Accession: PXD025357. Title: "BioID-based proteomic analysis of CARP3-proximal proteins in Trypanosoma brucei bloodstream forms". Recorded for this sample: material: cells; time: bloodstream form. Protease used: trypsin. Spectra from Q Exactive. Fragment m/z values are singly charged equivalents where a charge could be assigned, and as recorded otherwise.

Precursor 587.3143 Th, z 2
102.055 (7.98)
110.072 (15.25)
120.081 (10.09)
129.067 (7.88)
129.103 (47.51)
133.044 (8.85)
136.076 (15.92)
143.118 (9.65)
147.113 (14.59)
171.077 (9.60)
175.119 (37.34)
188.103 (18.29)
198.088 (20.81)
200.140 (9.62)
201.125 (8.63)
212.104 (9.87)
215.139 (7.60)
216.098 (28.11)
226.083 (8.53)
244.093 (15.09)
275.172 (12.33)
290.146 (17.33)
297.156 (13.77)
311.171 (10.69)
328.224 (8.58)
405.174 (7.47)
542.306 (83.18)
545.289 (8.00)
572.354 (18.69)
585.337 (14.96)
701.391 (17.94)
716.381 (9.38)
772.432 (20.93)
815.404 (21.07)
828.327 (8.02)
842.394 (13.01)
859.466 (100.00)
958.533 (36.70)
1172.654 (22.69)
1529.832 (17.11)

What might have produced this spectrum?
NTVSAEGNIIR
Posterior probability: 99%
Other possibilities: none

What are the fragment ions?
y1 = 175.119 | y5 = 572.354 | y6 = 701.391 | y7 = 772.432 | y8 = 859.466 | y9 = 958.533 | b2 = 216.098 | b2-H2O = 198.088 | b3-H2O = 297.156 | a2 = 188.103 | internal TV = 201.125 | imm E = 102.055

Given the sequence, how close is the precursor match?
Against the calculated m/z of 587.3148, the error is -0.8 ppm.

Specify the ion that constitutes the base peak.
What appears at m/z 859.466 is y8, namely the last 8 residues (SAEGNIIR), charge 1+.